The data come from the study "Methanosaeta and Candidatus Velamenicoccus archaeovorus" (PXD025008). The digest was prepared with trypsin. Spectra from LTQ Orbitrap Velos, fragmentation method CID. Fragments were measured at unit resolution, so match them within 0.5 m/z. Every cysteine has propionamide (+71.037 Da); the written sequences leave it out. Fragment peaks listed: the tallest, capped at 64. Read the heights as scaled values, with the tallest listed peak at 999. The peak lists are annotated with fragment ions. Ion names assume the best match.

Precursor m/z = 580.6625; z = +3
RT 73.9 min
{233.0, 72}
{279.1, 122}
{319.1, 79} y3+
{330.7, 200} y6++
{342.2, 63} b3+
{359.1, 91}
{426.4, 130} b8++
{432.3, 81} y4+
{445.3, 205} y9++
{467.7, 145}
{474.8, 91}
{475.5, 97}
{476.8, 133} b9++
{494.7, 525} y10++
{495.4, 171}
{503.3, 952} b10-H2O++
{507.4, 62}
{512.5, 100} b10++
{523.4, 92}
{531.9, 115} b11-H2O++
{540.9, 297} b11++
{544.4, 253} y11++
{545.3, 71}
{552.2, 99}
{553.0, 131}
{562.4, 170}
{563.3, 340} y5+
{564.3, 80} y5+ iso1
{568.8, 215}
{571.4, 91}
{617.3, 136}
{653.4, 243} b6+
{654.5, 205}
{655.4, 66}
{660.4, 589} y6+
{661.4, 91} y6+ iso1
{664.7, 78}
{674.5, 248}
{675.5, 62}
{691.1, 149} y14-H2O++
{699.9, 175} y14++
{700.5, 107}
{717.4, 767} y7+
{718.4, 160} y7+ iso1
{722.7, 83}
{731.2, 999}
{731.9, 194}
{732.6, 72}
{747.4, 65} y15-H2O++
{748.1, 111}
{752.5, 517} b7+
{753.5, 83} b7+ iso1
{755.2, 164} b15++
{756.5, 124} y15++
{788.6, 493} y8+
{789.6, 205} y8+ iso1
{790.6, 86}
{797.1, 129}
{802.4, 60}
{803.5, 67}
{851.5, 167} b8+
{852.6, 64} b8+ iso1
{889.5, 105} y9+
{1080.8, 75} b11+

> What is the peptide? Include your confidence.
LDIPTIVVTAGPMLSGR, probability 0.99

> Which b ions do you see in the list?
b3, b6, b7, b8, b9, b10, b11 and b15.

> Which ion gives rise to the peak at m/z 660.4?
The peak at m/z 660.4 belongs to y6+, i.e. the last 6 residues (PMLSGR), charge 1+.